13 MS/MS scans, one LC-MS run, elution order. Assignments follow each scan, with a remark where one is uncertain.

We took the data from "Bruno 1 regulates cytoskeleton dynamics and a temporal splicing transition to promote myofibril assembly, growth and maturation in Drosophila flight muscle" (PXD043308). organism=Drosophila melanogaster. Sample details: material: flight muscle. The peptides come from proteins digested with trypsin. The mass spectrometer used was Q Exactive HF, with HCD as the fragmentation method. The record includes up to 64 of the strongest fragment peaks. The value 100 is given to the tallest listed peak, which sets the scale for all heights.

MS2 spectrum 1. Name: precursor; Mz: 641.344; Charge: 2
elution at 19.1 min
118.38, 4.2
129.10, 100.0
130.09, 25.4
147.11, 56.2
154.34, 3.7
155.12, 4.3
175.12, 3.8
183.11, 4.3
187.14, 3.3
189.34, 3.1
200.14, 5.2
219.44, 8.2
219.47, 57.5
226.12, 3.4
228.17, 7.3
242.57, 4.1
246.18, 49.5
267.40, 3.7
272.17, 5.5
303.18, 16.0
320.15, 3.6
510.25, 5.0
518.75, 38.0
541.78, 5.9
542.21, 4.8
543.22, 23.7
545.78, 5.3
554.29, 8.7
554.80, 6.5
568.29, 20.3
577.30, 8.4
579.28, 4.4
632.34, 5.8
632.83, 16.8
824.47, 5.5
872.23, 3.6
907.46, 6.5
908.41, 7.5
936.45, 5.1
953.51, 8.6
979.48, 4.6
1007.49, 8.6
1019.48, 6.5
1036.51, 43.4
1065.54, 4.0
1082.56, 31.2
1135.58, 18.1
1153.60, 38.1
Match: KAEELH(cam)AAEVK
Certainty: more likely than not
Fragment ions:
129.10 y1-H2O
130.09 y1-NH3
147.11 y1
183.11 b2-NH3
200.14 b2
228.17 y2-H2O
246.18 y2
518.75 b9^2
541.78 y9^2
568.29 b10^2
577.30 y10^2
632.34 precursor-H2O^2
632.83 precursor-NH3^2
824.47 y7
907.46 b8
953.51 y8
1019.48 b9-NH3
1036.51 b9
1082.56 y9
1135.58 b10

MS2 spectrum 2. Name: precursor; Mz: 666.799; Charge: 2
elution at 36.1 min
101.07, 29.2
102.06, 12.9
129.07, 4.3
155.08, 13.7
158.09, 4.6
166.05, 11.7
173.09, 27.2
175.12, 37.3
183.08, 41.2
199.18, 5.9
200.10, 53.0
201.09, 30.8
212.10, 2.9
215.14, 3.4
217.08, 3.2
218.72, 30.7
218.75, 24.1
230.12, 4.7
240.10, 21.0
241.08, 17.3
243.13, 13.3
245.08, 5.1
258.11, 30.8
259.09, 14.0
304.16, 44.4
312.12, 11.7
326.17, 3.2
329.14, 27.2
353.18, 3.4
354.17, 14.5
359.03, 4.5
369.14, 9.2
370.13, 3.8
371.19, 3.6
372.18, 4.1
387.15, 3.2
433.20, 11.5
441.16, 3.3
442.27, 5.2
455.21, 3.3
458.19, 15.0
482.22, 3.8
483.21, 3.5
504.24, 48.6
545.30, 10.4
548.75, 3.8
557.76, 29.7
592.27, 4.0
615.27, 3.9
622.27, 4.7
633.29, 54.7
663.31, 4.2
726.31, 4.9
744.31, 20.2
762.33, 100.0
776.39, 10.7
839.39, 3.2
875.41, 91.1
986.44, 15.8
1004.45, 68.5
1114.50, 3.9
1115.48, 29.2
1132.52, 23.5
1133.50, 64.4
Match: AQQ(deam)ELEEAEER
Certainty: more likely than not
Alternative assignments: AQ(deam)QELEEAEER [less likely]
These differ only in where the modification sits.
Fragment ions, taking the likeliest candidate:
101.07 imm(Q)
102.06 imm(E)
158.09 y1-NH3
173.09 EA-CO internal
175.12 y1
183.08 b2-NH3
200.10 b2
201.09 EA internal
215.14 EL-CO internal
230.12 QQ(deam)-CO internal
241.08 Q(deam)E-H2O internal
243.13 EL internal
258.11 QQ(deam) internal
259.09 Q(deam)E internal
304.16 y2
312.12 b3-NH3
329.14 b3
354.17 Q(deam)EL-H2O internal
369.14 QQ(deam)E-H2O internal
372.18 Q(deam)EL internal
387.15 QQ(deam)E internal
433.20 y3
441.16 b4-NH3
458.19 b4
504.24 y4
615.27 y5-H2O
622.27 y10-H2O^2
633.29 y5
744.31 y6-H2O
762.33 y6
875.41 y7
986.44 y8-H2O
1004.45 y8
1115.48 y9-H2O
1133.50 y9

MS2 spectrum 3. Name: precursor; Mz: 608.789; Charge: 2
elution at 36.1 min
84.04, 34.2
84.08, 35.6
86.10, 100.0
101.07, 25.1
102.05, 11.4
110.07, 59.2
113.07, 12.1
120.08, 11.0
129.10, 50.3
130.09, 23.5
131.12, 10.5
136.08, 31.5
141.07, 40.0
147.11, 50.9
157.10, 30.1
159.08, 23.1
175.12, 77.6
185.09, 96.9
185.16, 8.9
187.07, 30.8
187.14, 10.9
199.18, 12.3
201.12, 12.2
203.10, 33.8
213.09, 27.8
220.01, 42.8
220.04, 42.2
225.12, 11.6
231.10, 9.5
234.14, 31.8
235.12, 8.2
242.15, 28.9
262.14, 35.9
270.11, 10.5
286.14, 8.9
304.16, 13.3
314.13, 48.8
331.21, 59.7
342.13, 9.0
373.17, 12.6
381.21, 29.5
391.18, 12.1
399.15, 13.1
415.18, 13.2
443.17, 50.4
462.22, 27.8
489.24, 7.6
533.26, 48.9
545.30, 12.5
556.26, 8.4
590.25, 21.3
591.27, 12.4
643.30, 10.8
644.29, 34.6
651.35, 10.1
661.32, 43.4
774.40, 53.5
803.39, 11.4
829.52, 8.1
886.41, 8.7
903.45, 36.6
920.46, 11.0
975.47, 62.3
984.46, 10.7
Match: (+26)-TGEELQAAEDK
Certainty: highly likely
Calculated mass: 1215.5619 Da
Fragment ions:
84.04 imm(E-H2O)
84.08 imm(K-NH3)
86.10 imm(L/I)
101.07 imm(Q)
102.05 imm(E)
129.10 y1-H2O
130.09 y1-NH3
147.11 y1
157.10 a2
159.08 GE-CO internal
185.09 b2
187.07 GE internal
242.15 LQ internal
262.14 y2
286.14 a3
314.13 b3
373.17 y3-H2O
391.18 y3
415.18 a4
443.17 b4
462.22 y4
533.26 y5
556.26 b5
643.30 y6-H2O
644.29 y6-NH3
661.32 y6
774.40 y7
886.41 y8-NH3
903.45 y8

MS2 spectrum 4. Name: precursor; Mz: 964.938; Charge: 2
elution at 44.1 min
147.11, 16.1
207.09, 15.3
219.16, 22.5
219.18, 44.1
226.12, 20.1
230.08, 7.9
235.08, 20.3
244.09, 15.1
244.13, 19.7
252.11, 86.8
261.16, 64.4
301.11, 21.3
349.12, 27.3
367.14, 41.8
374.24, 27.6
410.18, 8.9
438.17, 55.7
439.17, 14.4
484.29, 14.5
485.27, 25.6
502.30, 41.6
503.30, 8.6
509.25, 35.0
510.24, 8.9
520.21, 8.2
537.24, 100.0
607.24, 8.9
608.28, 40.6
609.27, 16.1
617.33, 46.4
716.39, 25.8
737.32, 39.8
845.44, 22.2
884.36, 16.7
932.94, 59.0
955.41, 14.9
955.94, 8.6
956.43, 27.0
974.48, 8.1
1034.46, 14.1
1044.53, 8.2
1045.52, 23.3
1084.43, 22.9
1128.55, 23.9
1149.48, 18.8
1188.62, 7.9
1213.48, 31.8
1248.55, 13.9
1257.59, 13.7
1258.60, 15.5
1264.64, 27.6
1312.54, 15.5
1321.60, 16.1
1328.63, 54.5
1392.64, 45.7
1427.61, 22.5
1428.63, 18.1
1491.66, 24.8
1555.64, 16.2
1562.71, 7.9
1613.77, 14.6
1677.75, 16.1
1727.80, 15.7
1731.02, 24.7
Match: HNDAVAEM(ox)AEQ(deam)VDQLNK
Certainty: almost certain
Chemical formula: C78H125N23O32S
Calculated mass: 1927.8582 Da
Fragment ions:
147.11 y1
230.08 ND internal
235.08 b2-NH3
244.09 DQ internal
244.13 y2-NH3
252.11 b2
261.16 y2
301.11 NDA internal
349.12 b3-H2O
367.14 b3
374.24 y3
410.18 a4
438.17 b4
484.29 y4-H2O
485.27 y4-NH3
502.30 y4
509.25 a5
520.21 b5-NH3
537.24 b5
607.24 b11^2
608.28 b6
617.33 y5
716.39 y6
737.32 b7
845.44 y7
884.36 b8
932.94 precursor-CH4SO^2
955.41 b9
955.94 precursor-H2O^2
956.43 precursor-NH3^2
974.48 y8
1045.52 y9
1084.43 b10
1128.55 y10-CH4SO
1149.48 b11-CH4SO
1213.48 b11
1248.55 b12-CH4SO
1257.59 y11-CH4SO
1258.60 y11-CH4SO M+1
1312.54 b12
1321.60 y11
1328.63 y12-CH4SO
1392.64 y12
1555.64 b14
1562.71 y14
1613.77 y15-CH4SO
1677.75 y15

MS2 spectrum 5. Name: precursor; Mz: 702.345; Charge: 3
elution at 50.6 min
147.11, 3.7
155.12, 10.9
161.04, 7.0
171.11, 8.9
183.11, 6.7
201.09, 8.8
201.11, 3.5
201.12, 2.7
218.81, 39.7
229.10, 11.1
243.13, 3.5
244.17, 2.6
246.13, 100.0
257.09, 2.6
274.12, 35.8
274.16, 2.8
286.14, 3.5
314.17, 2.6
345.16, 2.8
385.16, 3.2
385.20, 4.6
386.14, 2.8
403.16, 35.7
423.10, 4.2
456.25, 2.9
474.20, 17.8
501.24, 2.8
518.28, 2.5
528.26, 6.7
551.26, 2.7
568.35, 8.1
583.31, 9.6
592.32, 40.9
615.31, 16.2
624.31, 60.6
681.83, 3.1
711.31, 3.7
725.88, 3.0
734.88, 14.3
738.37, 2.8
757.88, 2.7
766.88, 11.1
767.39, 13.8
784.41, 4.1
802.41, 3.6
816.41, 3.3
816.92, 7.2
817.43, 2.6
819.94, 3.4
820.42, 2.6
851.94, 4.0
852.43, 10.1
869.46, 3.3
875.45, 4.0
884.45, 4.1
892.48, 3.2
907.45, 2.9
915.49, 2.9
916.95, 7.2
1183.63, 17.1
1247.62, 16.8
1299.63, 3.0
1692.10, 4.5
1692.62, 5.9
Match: C(cam)LEAVGLDPDM(ox)YR(me)IGHTK
Certainty: about even
Alternative assignments: C(cam)LEAVGLDPDM(ox)YRIGHTK(me) [less likely]
These differ only in where the modification sits.
Fragment ions, taking the likeliest candidate:
147.11 y1
171.11 AV internal
201.09 EA internal
243.13 LE internal
246.13 a2
274.12 b2
286.14 GLD internal
314.17 LEA internal
385.16 b3-H2O
403.16 b3
474.20 b4
518.28 y8^2
592.32 y10-CH4SO^2
615.31 y10-H2O^2
624.31 y10^2
681.83 y11^2
734.88 y13-CH4SO^2
738.37 y12^2
757.88 y13-H2O^2
766.88 y13^2
767.39 y13^2 M+1
784.41 y14-CH4SO^2
816.41 y14^2
851.94 y15^2
907.45 y16-H2O^2
1247.62 y10

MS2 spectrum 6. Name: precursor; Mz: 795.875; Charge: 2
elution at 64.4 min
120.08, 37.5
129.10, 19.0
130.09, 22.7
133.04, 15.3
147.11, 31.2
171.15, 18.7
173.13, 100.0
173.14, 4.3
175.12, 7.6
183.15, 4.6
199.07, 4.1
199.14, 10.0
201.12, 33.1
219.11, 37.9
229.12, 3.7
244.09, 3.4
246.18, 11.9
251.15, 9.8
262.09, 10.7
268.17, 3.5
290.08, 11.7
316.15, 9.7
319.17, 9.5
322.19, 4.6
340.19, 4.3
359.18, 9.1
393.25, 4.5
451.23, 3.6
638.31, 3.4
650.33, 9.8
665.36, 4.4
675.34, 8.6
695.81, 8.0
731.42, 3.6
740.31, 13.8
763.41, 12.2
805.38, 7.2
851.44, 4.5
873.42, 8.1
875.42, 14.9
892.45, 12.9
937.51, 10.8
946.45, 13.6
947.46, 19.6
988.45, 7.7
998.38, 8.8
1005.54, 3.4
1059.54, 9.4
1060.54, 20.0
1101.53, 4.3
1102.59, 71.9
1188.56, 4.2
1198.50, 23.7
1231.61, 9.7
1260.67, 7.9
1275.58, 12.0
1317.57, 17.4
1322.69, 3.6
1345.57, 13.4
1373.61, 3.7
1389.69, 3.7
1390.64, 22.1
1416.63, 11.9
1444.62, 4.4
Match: SIDSSLDWSANFVK with a sodium ion in place of a proton (+21.982 Da) (unlocalised)
Certainty: highly likely
Fragment ions:
120.08 imm(F)
129.10 y1-H2O
130.09 y1-NH3
147.11 y1
173.13 a2
201.12 b2
229.12 ID internal
246.18 y2
316.15 b3
393.25 y3
638.31 y11^2
665.36 y6
695.81 y12^2
740.31 b7
851.44 y7
988.45 y8
1101.53 y9
1188.56 y10
1198.50 b11
1275.58 y11
1317.57 a12
1345.57 b12
1373.61 y12-NH3
1416.63 a13
1444.62 b13

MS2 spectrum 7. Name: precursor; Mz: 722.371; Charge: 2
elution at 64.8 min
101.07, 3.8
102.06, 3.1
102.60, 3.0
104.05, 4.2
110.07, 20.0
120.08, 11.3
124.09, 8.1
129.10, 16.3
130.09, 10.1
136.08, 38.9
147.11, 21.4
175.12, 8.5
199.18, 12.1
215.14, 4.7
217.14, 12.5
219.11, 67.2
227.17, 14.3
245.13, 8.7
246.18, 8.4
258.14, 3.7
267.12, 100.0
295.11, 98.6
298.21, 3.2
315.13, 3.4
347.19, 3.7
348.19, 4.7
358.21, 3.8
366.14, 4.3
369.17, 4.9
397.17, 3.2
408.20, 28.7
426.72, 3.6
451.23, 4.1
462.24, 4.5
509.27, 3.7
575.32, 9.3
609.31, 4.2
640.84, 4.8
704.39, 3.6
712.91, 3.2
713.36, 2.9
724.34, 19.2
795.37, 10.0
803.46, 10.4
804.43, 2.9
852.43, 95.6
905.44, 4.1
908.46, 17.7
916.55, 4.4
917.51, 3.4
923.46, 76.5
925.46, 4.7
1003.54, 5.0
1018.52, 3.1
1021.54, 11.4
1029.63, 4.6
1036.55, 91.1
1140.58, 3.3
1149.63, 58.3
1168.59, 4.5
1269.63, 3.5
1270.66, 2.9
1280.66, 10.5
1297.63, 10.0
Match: YMILAPAIMAAEK plus a sodium ion in place of a proton (+21.982 Da), site not determined
Certainty: highly likely
Fragment ions:
104.05 imm(M)
129.10 y1-H2O
130.09 y1-NH3
136.08 imm(Y)
147.11 y1
199.18 IL-CO internal
217.14 MI-CO internal
227.17 IL internal
245.13 MI internal
267.12 a2
295.11 b2
298.21 ILA internal
358.21 MIL internal
369.17 y3
408.20 b3
426.72 y8^2
462.24 y9^2
575.32 y11^2
640.84 y12^2
713.36 precursor-H2O^2
852.43 y8
923.46 y9
1036.55 y10
1149.63 y11
1280.66 y12
1297.63 b12

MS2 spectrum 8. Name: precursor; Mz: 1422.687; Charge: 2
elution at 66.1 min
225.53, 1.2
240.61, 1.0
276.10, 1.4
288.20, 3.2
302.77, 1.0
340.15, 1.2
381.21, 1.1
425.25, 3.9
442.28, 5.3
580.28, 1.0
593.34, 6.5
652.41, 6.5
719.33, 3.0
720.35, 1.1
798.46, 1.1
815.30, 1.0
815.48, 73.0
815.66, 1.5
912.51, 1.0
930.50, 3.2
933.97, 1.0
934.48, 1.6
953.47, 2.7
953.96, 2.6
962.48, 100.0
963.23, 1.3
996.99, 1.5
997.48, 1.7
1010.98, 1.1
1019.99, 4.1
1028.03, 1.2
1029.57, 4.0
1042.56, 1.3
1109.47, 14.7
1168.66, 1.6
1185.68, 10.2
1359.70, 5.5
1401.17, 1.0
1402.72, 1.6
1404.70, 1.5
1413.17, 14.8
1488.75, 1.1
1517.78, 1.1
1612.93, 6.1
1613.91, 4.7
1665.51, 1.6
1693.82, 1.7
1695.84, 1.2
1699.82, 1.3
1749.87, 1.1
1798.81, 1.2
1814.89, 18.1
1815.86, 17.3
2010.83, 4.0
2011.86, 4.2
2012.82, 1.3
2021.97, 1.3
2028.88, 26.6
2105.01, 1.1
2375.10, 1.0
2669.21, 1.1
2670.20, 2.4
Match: EIVGYGWN(deam)GTAC(cam)YADRVDYPLPAVR via the M+1 peak
Certainty: highly likely
Chemical formula: C128H187N33O39S
Calculated mass: 2842.3385 Da
Fragment ions:
381.21 b4-H2O
425.25 y4-NH3
442.28 y4
652.41 y6
798.46 y7-NH3
815.48 y7
930.50 y8
933.97 y16^2
953.47 y17-H2O^2
953.96 y17-NH3^2
962.48 y17^2
1010.98 y18-H2O^2
1019.99 y18^2
1029.57 y9
1168.66 y10-NH3
1185.68 y10
1413.17 precursor-H2O^2
1517.78 y13-NH3
2011.86 b18-NH3
2028.88 b18

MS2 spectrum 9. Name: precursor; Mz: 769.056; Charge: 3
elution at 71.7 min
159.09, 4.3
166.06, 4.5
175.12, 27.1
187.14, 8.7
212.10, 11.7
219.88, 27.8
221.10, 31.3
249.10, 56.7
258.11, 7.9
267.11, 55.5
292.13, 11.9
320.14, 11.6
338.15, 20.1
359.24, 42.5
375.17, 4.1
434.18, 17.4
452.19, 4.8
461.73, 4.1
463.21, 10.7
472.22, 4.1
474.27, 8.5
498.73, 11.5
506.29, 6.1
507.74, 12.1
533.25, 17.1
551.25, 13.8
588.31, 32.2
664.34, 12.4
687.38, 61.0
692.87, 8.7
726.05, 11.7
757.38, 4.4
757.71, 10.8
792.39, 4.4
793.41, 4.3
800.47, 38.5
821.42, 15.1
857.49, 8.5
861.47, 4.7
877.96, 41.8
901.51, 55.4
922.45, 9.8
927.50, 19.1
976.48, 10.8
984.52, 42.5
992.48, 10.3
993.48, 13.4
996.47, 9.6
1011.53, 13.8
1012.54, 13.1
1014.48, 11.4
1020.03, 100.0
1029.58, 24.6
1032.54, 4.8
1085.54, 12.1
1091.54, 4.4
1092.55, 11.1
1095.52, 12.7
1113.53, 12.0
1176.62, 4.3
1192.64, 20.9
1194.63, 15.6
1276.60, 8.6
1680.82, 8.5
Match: EHANVIQEAVYQTIVNDAIR + a sodium ion in place of a proton (+21.982 Da) (site open)
Certainty: highly likely
Fragment ions:
175.12 y1
249.10 b2-H2O
267.11 b2
292.13 YQ internal
320.14 b3-H2O
338.15 b3
359.24 y3
434.18 b4-H2O
452.19 b4
463.21 b8-H2O^2
472.22 b8^2
474.27 y4
498.73 b9-H2O^2
506.29 y9-H2O^2
507.74 b9^2
533.25 b5-H2O
551.25 b5
588.31 y5
664.34 b6
687.38 y6
726.05 y19^3
757.38 y13^2
792.39 b7
800.47 y7
821.42 y14^2
877.96 y15^2
901.51 y8
927.50 y16^2
984.52 y17^2
996.47 b9-H2O
1011.53 y18-NH3^2
1012.54 y9-NH3
1020.03 y18^2
1029.58 y9
1085.54 a10
1095.52 b10-H2O
1113.53 b10
1192.64 y10
1276.60 b11

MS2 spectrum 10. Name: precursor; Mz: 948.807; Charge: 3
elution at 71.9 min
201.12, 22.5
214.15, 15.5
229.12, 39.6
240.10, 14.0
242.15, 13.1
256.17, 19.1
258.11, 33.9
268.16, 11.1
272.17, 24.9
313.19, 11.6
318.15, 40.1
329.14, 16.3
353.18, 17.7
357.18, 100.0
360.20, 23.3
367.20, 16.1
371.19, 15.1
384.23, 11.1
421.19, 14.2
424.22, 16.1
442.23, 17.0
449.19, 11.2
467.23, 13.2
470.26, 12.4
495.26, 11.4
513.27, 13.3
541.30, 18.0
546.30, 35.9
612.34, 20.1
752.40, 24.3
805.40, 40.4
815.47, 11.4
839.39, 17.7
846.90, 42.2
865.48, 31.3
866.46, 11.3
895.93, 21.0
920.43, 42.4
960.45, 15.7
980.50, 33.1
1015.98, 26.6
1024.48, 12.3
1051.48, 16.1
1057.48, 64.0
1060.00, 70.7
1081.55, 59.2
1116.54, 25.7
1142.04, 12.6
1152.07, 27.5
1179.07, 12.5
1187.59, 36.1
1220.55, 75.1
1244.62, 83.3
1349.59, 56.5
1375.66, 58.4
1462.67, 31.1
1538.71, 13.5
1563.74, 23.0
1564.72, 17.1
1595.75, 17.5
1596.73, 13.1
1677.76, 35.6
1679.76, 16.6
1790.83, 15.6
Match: VEQIAAIAQELNTLEYHDC(cam)VSVNAR via the M+1 peak
Certainty: almost certain
Chemical formula: C121H195N35O42S
Calculated mass: 2842.3920 Da
Fragment ions:
201.12 a2
214.15 QI-CO internal
229.12 b2
240.10 EQ-H2O internal
242.15 QI internal
256.17 IAA internal
258.11 EQ internal
313.19 QIA internal
329.14 AQE internal
353.18 EQI-H2O internal
357.18 b3
360.20 y3
371.19 EQI internal
384.23 QIAA internal
442.23 EQIA internal
470.26 b4
541.30 b5
546.30 y5
612.34 b6
805.40 y7
839.39 y14^2
895.93 y15^2
920.43 y8
960.45 y16^2
1015.98 y17-NH3^2
1024.48 y17^2
1051.48 y18-NH3^2
1057.48 y9
1060.00 y18^2
1116.54 y19^2
1152.07 y20^2
1179.07 y21-NH3^2
1187.59 y21^2
1220.55 y10
1349.59 y11
1462.67 y12
1563.74 y13
1677.76 y14
1790.83 y15

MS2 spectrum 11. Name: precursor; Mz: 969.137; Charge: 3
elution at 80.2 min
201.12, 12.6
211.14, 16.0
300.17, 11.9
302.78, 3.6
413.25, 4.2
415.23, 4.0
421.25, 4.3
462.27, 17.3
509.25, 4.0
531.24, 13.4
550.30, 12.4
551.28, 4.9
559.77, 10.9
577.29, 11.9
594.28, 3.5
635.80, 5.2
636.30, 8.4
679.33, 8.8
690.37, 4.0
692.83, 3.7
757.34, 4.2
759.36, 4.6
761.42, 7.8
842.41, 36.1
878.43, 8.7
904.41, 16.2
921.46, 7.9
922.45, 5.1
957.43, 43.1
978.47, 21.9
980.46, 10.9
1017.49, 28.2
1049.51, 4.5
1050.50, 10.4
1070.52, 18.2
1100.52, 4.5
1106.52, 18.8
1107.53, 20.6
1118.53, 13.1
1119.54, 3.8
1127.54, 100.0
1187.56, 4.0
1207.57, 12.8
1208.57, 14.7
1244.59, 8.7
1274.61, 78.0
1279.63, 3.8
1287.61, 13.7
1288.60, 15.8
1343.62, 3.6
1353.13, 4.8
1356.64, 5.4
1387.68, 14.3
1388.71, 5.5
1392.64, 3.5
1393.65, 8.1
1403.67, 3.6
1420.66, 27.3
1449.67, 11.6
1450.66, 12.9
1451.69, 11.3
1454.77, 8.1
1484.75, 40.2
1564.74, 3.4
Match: M(ox)VFHPEFLTSTNPLFGIDYEEFVR via the M+1 peak
Certainty: almost certain
Chemical formula: C136H194N30O39S
Calculated mass: 2903.3840 Da
Fragment ions:
211.14 PL internal
415.23 PLFG internal
421.25 y3
509.25 b8^2
531.24 b4
550.30 y4
559.77 b9^2
594.28 b10-H2O^2
679.33 y5
757.34 b6
759.36 b13^2
842.41 y6
904.41 b7
957.43 y7
1017.49 b8
1070.52 y8
1100.52 b9-H2O
1118.53 b9
1127.54 y9
1187.56 b10-H2O
1274.61 y10
1288.60 b11-H2O
1356.64 b23-H2O^2
1387.68 y11
1420.66 b12
1484.75 y12

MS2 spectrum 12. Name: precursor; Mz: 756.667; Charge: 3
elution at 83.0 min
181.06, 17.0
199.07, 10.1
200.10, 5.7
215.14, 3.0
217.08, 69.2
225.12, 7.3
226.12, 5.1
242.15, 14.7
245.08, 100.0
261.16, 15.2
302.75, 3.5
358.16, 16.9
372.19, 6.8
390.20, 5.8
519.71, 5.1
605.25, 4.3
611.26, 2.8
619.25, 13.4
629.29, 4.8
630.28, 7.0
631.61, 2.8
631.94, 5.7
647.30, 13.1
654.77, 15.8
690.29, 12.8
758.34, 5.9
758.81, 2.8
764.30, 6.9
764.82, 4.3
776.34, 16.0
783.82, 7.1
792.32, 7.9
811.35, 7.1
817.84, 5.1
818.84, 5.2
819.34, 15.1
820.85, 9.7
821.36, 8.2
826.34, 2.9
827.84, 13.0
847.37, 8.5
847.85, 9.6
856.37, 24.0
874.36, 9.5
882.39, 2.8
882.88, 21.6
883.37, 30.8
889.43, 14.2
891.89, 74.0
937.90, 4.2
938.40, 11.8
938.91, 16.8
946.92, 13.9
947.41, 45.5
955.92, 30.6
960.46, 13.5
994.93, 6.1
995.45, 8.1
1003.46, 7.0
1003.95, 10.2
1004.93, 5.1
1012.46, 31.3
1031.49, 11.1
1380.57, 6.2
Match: DELQAALEEAEAALEQEENK with a calcium ion in place of two protons (+37.947 Da) (unlocalised)
Certainty: highly likely
Fragment ions:
200.10 QA internal
217.08 a2
242.15 LQ internal
245.08 b2
261.16 y2
358.16 b3
372.19 y3-H2O
390.20 y3
629.29 y5-H2O
630.28 y5-NH3
647.30 y5
758.34 y6-H2O
764.30 y13^2
776.34 y6
820.85 y14^2
847.37 y15-H2O^2
847.85 y15-NH3^2
856.37 y15^2
882.88 y16-H2O^2
883.37 y16-NH3^2
889.43 y7
891.89 y16^2
946.92 y17-H2O^2
947.41 y17-NH3^2
955.92 y17^2
960.46 y8
1003.46 y18-H2O^2
1003.95 y18-NH3^2
1012.46 y18^2
1031.49 y9
1380.57 y12-H2O

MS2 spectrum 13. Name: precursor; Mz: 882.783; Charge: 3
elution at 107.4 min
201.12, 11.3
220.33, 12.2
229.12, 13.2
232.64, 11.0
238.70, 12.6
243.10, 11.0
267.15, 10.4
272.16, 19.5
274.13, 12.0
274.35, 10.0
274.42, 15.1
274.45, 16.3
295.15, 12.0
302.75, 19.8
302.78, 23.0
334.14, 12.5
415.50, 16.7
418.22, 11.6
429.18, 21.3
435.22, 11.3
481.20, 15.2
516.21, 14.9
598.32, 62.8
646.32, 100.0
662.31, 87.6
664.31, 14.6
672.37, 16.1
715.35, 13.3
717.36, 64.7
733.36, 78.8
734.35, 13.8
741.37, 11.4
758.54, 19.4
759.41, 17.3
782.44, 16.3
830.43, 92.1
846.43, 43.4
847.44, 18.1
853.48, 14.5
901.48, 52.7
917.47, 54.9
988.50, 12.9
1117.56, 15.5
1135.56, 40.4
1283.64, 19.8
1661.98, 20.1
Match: TGLYLAASASAEFFADIALAPM(ox)EAAK via the M+1 peak
Certainty: highly likely
Chemical formula: C120H185N27O38S
Calculated mass: 2644.3095 Da
Fragment ions:
201.12 y2-NH3
229.12 DI internal
272.16 b3
274.13 y5-H2O^2
334.14 FAD internal
418.22 y4
435.22 b4
481.20 FFAD internal
516.21 PM(ox)EAA internal
598.32 y6-CH4SO
662.31 y6
672.37 b7-H2O
715.35 y7-H2O
733.36 y7
759.41 b8-H2O
782.44 y8-CH4SO
830.43 b9-H2O
846.43 y8
853.48 y9-CH4SO
917.47 y9
988.50 b11-H2O
1117.56 b12-H2O
1135.56 b12